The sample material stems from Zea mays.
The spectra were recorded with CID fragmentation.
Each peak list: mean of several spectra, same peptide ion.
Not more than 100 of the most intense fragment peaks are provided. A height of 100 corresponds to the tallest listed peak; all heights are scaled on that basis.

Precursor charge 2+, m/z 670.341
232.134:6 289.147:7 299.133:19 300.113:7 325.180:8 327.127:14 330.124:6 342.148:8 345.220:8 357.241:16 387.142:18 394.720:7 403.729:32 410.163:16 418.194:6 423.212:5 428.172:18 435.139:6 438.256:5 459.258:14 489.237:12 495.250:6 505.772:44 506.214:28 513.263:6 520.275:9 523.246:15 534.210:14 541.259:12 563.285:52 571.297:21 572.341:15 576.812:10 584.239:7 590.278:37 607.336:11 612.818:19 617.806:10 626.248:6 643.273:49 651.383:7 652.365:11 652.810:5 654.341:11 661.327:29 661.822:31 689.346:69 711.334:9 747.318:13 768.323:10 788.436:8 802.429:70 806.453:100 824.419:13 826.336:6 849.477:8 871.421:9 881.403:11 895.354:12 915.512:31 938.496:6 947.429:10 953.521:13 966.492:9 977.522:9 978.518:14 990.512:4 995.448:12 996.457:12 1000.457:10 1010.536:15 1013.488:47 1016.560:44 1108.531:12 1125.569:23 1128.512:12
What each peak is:
| m/z | ion |
|---|---|
| 232.134 | y2 |
| 345.220 | y3 |
| 459.258 | y4 |
| 572.341 | y5 |
| 806.453 | y7 |
| 403.729 | y7(2+) |
| 953.521 | y8 |
| 1010.536 | y9 |
| 505.772 | y9(2+) |
| 1125.569 | y10 |
| 563.285 | y10(2+) |
| 612.818 | y11(2+) |
| 330.124 | b3 |
| 387.142 | b4 |
| 534.210 | b5 |
| 768.323 | b7 |
| 881.403 | b8 |
| 995.448 | b9 |
| 1108.531 | b10 |
| 652.365 | y6-NH3 |
| 327.127 | b6-H2O(2+) |
| 506.214 | a5 |
| 661.327 | precursor-H2O(2+) |
| 661.822 | precursor-NH3(2+) |
| 325.180 | int(PLN) |
| 342.148 | int(GFH) |
| 996.457 | b9+i |
Sequence: DVDGFHPLNIGR [99%]
Mods: none | Cleavages seen: 9 of 11 | Residues the ladder does not order: H6-P7, G11-R12